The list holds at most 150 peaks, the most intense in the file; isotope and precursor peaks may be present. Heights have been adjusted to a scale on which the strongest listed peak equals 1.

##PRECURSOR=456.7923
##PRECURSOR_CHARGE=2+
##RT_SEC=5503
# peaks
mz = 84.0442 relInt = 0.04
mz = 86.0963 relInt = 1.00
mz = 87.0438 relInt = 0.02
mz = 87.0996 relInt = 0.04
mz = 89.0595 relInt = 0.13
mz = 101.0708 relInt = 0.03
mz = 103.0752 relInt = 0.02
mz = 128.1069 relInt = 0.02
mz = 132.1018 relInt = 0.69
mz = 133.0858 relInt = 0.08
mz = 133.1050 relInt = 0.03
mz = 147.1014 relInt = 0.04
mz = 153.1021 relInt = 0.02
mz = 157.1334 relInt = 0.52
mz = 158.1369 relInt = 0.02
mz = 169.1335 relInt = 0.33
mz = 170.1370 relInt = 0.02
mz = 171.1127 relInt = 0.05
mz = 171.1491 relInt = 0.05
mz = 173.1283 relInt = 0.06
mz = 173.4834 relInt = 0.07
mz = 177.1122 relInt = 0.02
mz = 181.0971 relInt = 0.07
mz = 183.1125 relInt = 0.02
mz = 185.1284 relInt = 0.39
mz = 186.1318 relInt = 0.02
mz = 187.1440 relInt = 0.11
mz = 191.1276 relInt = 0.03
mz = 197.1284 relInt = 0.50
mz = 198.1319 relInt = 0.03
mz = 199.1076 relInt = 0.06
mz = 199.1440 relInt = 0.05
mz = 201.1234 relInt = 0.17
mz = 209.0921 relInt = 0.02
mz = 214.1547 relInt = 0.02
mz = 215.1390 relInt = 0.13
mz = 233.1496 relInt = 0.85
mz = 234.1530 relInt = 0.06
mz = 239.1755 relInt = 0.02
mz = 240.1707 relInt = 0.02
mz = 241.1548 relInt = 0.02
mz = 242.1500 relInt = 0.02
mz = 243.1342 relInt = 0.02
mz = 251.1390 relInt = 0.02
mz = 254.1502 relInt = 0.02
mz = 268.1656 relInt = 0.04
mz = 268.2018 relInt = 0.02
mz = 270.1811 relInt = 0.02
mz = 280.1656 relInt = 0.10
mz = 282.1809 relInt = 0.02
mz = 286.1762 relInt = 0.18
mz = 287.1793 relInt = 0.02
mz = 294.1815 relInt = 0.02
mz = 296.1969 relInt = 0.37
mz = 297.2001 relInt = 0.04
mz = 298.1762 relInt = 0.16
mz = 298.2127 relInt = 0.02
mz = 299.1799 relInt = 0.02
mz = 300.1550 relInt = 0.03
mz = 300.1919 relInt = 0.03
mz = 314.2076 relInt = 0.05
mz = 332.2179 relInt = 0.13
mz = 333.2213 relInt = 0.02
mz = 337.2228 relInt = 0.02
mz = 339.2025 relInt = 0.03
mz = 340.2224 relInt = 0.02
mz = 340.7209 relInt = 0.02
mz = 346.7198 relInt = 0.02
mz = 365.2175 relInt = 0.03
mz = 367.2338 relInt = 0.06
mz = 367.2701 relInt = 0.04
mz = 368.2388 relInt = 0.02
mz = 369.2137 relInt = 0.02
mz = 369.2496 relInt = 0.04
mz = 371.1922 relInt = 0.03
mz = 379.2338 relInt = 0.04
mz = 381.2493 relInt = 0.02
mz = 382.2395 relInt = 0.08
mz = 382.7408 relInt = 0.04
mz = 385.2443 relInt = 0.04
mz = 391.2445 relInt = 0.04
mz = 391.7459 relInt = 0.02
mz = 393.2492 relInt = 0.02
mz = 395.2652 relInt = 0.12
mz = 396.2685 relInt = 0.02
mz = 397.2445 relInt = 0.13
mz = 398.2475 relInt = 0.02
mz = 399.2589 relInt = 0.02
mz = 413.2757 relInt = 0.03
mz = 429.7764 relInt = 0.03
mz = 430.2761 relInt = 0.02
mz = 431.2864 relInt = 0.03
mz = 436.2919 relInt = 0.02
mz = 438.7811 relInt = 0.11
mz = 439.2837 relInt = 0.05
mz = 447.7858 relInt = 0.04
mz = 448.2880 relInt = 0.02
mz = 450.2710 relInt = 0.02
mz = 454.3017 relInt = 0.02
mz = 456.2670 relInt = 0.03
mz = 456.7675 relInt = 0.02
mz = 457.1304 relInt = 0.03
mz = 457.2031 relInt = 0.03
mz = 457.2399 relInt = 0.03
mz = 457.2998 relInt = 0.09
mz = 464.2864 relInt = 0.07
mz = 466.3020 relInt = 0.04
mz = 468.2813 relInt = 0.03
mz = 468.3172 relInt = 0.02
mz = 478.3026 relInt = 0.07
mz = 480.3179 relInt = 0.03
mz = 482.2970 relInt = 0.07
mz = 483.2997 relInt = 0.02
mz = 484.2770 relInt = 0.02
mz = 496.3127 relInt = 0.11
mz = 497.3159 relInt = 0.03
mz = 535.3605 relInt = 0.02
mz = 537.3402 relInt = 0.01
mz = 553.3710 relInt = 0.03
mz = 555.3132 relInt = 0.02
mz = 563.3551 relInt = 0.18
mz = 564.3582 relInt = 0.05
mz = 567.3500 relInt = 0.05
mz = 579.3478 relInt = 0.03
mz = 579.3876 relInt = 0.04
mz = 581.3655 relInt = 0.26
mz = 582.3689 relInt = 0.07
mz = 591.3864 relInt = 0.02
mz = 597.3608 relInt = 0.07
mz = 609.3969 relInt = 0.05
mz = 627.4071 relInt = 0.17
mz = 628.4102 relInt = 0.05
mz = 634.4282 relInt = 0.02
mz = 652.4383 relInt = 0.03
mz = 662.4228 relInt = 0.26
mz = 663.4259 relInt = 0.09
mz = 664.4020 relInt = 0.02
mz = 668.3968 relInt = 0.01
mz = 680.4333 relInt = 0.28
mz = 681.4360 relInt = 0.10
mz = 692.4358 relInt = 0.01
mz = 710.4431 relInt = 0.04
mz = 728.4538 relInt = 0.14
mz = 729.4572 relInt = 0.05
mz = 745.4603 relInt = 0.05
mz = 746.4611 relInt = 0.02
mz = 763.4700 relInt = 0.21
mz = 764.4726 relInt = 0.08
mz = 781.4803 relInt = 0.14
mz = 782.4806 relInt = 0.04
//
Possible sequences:
* ALTPVVVTL (near certain)
Elemental formula: C43H77N9O12; Calculated monoisotopic mass: 911.5692 Da; Matched intensity: 79%; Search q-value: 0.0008; From protein: Cyclin-dependent kinase 4 (CDK4, P11802); Organism: Homo sapiens; Neutral mass: 911.570 Da
Labelled peaks:
ion	m/z
y1 +L	132.10
y2 +T	233.15
y3 +V	332.22
y4 +V	431.29
y6 +PV	627.41
y7 +T	728.45
b2 +AL	185.13
b3 +T	286.18
b5 +PV	482.30
b6 +V	581.37
b7 +V	680.43
b8 +T	781.48
y2-H2O	215.14
y3-H2O	314.21
y4-H2O	413.28
y6-H2O	609.40
y7-H2O	710.44
b3-H2O	268.17
b4-H2O	365.22
b5-H2O	464.29
b6-H2O	563.36
b7-H2O	662.42
b8-H2O	763.47
a2	157.13
a5	454.30
a6	553.37
a7	652.44
p-H2O++	447.79
internal PV-CO	169.13
internal TP-CO	171.11
internal VV-CO	171.15
internal VT-CO	173.13
internal TP-H2O	181.10
internal VT-H2O	183.11
internal PV	197.13
internal TP	199.11
internal VV	199.14
internal VT	201.12
internal TPV-H2O	280.17
internal VVT-H2O	282.18
internal PVV	296.20
internal TPV	298.18
internal VVV	298.21
internal VVT	300.19
internal PVVV	395.27
internal TPVV	397.24
internal VVVT	399.26
internal PVVVT	496.31
L/I immonium	86.10
L/I immonium isotope	87.10
y1 isotope	133.11
a2 isotope	158.14
internal PV-CO isotope	170.14
b2 isotope	186.13
internal PV isotope	198.13
y2 isotope	234.15
b3 isotope	287.18
internal PVV isotope	297.20
internal TPV isotope	299.18
y3 isotope	333.22
internal PVVV isotope	396.27
internal TPVV isotope	398.25
p-H2O++ isotope	448.29
b5 isotope	483.30
internal PVVVT isotope	497.32
b6-H2O isotope	564.36
b6 isotope	582.37
y6 isotope	628.41
b7-H2O isotope	663.43
b7 isotope	681.44
y7 isotope	729.46
b8-H2O isotope	764.47
b8 isotope	782.48

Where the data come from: Sampled organism(s): Homo sapiens. Experimental condition: run type: fraction series; strain: SK-N-MC expressing HLA-A*02:01; material: cells; health: Ewing sarcoma; treatment: interferon gamma; dose: 100 IU/mL; time: 24 h; extract: HLA class I peptides (bb7.2 immunoprecipitation); fraction: 6. The peptides under study were measured in the absence of a protease digestion step. MS/MS on Orbitrap Fusion, fragmentation by HCD.